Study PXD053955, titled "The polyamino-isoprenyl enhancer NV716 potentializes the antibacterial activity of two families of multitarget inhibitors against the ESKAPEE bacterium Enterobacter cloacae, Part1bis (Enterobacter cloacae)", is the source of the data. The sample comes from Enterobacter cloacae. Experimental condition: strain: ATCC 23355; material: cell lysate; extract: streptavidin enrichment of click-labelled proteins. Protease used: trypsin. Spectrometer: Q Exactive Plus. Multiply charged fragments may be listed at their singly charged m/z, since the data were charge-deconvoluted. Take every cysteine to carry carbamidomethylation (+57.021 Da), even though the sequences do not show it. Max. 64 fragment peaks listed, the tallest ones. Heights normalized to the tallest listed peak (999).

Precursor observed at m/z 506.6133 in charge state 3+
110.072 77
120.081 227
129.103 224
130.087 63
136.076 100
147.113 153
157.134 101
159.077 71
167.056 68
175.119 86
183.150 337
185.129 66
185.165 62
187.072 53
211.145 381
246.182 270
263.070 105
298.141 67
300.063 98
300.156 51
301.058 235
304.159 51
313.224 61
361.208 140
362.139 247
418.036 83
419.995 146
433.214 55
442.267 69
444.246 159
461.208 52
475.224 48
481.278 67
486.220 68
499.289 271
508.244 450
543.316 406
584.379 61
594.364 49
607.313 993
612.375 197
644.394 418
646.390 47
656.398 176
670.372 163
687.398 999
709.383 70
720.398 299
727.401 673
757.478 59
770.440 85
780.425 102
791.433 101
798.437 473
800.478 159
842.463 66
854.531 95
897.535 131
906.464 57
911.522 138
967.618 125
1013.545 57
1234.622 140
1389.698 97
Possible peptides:
1. KLAEGLDALVM[+15.9949]DVK | 99%
Modified residues: oxidation on M11
Molecular formula: C66H116N16O22S
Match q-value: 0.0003
Precursor neutral mass: 1516.818 Da
Residues the ladder does not order: K1-A3
Ions assigned: 129.103 [y1-H2O]; 130.087 [y1-NH3]; 147.113 [y1]; 157.134 [int LA-CO]; 159.077 [int EG-CO]; 185.129 [int LA]; 187.072 [int EG]; 246.182 [y2]; 263.070 [int M[+15.9949]D]; 300.156 [int EGL]; 304.159 [y5 2+]; 313.224 [b3]; 361.208 [y3]; 362.139 [int VM[+15.9949]D]; 442.267 [b4]; 444.246 [y4-CH4SO]; 461.208 [int VM[+15.9949]DV]; 475.224 [int LVM[+15.9949]D]; 481.278 [b5-H2O]; 499.289 [b5]; 508.244 [y4]; 543.316 [y5-CH4SO]; 584.379 [a6]; 594.364 [b6-H2O]; 607.313 [y5]; 612.375 [b6]; 656.398 [y6-CH4SO]; 709.383 [b7-H2O]; 720.398 [y6]; 727.401 [b7]; 770.440 [a8]; 780.425 [b8-H2O]; 791.433 [y7]; 798.437 [b8]; 842.463 [y8-CH4SO]; 906.464 [y8]; 911.522 [b9]